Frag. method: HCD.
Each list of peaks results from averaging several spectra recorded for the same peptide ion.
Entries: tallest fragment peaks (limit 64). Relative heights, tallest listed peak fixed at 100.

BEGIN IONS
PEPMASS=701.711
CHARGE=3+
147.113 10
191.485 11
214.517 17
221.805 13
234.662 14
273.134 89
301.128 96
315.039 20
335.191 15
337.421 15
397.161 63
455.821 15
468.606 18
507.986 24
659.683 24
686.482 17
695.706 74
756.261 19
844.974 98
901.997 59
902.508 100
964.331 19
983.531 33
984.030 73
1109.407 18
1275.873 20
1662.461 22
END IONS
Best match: HYNPSLKDRLTISKDTSK
Certainty: 90%
Modifications: none; Elemental formula: C91H151N27O30; Explained intensity: 71%; Residues whose order the peaks leave open: P4-D15, T16-S17
Fragment matches: 147.113 (y1) | 273.134 (a2) | 301.128 (b2) | 335.191 (y3) | 397.161 (b3-H2O) | 695.706 (prec-H2O³⁺) | 844.974 (y15²⁺) | 901.997 (y16²⁺) | 902.508 (y16²⁺ 13C) | 983.531 (y17²⁺) | 984.030 (y17²⁺ 13C)